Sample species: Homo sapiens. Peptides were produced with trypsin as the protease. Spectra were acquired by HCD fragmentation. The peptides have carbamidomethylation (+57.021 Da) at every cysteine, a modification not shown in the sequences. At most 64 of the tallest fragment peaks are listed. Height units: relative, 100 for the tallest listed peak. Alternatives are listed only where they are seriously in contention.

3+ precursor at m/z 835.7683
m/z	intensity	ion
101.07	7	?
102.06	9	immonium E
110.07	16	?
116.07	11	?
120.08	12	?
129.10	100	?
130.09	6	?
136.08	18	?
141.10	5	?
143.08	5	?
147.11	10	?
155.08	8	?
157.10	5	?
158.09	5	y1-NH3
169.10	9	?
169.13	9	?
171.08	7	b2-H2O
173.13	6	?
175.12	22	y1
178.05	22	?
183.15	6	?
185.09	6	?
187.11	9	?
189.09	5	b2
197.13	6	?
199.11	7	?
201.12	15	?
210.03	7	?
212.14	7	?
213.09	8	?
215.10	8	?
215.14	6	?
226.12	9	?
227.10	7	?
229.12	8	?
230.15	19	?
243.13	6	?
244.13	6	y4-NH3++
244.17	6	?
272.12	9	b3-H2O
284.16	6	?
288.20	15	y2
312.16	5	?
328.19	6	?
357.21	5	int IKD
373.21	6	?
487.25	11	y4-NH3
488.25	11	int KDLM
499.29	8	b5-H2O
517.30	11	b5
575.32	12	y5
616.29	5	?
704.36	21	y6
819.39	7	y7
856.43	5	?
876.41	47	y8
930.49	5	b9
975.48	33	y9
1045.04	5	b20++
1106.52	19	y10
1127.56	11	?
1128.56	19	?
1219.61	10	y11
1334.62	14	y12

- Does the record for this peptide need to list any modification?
  The answer is no.

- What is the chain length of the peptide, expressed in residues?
  23 amino acid residues.

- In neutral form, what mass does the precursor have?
  A neutral mass of 2504.283 Da follows from (m/z − 1.00728) × 3.

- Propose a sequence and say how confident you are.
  {"STTKVGNIEIKDLMVGDEASELR": "99%"}

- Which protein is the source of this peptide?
  Actin-related protein 2 (ACTR2, P61160), residues 43 to 65.